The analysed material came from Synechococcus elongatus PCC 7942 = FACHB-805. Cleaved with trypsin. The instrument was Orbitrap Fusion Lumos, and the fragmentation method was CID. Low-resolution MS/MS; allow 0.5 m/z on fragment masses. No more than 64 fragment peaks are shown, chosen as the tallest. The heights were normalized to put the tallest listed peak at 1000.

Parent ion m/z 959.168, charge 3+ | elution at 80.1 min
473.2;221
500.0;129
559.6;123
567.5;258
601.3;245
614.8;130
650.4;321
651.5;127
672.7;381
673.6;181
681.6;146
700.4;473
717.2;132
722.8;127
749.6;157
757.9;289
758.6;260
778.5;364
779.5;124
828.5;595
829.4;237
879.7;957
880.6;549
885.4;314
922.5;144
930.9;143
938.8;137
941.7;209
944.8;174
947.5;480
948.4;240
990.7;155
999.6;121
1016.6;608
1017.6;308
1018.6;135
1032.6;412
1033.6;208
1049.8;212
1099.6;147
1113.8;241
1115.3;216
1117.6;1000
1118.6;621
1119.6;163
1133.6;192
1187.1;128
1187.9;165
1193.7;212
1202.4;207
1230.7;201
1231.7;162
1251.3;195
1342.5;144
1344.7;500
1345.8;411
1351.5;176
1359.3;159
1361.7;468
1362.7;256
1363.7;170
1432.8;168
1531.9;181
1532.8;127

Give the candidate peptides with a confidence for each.
- [+229.1629]-QDQVQGFTLDAVNITHTQFQTVR (99%)

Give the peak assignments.
473.2  b2
601.3  b3
650.4  y5
651.5  y5 M+1
672.7  y11^2+
700.4  b4
717.2  b11^2+
778.5  y6
779.5  y6 M+1
828.5  b5
829.4  b5 M+1
879.7  b14^2+ or y7
885.4  b6
922.5  y16^2+
1016.6  y8
1017.6  y8 M+1
1032.6  b7
1033.6  b7 M+1
1049.8  b17^2+
1099.6  y9-H2O
1113.8  b18^2+
1117.6  y9
1118.6  y9 M+1
1133.6  b8
1187.1  b19^2+
1202.4  y21^2+
1230.7  y10
1231.7  y10 M+1
1251.3  b20^2+
1344.7  y11
1345.8  y11 M+1
1351.5  b22^2+
1361.7  b10
1362.7  b10 M+1
1432.8  b11
1531.9  b12
1532.8  b12 M+1

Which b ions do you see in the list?
b2, b3, b4, b5, b6, b7, b8, b10, b11, b12, b17, b18, b19, b20 and b22.

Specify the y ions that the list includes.
y5, y6, y8, y9, y10, y11, y16 and y21.

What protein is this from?
DUF1400 domain-containing protein (Synpcc7942_0834, Q31Q04), residues 51 to 73.

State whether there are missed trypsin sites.
No, none.